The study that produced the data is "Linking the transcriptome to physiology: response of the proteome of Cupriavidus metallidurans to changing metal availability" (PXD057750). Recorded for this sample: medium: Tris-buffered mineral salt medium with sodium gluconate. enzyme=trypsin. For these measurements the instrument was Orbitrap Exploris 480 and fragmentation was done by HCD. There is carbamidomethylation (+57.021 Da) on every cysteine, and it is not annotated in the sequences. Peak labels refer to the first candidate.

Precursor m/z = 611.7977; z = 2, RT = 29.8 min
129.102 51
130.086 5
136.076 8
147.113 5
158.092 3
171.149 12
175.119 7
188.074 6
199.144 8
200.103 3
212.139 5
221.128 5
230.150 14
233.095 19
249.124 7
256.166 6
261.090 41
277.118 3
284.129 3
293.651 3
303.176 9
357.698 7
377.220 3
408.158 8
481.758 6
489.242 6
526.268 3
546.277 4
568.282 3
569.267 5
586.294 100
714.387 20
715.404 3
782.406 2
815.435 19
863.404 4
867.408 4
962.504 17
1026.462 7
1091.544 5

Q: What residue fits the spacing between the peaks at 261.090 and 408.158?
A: The gap is 147.068, which matches phenylalanine (F), residue mass 147.068.

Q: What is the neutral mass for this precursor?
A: The value is 1221.581 Da, the product of (m/z − 1.00728) and 2.

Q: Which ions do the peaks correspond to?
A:
175.119 y1 +R
303.176 y3 +AG
489.242 y5 +GE
586.294 y6 +P
293.651 y6(2+)
714.387 y7 +K
357.698 y7(2+)
815.435 y8 +T
962.504 y9 +F
481.758 y9(2+)
1091.544 y10 +E
546.277 y10(2+)
261.090 b2 +ME
408.158 b3 +F
158.092 y1-NH3
568.282 y6-H2O
569.267 y6-NH3
233.095 a2
212.139 TK-H2O internal
221.128 FT-CO internal
230.150 TK internal
249.124 FT internal
277.118 EF internal
377.220 FTK internal

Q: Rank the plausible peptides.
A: MEFTKPGEAGR
How sure: 0.99
Also possible: nothing close

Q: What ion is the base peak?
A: The peak at m/z 586.294 belongs to y6, i.e. the last 6 residues (PGEAGR), charge 1+.

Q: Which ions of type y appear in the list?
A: y1, y3, y5, y6, y7, y8, y9 and y10.